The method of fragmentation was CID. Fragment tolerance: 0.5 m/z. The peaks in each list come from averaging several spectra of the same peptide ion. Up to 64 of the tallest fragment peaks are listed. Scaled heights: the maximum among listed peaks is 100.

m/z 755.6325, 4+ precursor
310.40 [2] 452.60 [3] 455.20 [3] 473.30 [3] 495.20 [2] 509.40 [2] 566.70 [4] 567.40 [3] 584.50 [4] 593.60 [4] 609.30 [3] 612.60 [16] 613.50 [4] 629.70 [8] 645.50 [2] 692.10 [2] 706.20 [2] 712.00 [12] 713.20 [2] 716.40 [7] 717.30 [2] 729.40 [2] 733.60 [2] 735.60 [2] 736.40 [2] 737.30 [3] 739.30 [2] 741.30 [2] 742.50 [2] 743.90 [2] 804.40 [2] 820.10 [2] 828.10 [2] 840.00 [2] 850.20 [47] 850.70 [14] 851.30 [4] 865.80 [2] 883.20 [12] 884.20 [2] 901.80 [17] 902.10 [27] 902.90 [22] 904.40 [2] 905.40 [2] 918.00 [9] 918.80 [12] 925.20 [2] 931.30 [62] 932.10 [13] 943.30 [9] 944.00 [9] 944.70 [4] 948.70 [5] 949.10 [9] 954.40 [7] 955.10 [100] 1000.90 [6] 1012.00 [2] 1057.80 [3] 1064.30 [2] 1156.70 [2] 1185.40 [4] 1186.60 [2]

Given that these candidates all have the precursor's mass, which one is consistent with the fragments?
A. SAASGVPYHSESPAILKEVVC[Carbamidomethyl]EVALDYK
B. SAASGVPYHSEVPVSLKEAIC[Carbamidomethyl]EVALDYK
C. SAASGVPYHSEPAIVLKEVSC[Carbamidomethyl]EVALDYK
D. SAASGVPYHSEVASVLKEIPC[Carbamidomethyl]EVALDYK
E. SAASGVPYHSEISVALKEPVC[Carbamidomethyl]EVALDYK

(B)
b and y ions with a match: 18 for A, 24 for B, 19 for C, 21 for D and 18 for E.

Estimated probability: 99%
Fragment matches: 455.20: b6-H2O; 473.30: b6; 609.30: y5; 612.60: y16^3; 850.20: y22^3; 883.20: y23^3; 902.10: y24^3; 918.00: y16^2; 931.30: y25^3; 1156.70: b22^2; 1185.40: b12; 1186.60: b12 isotope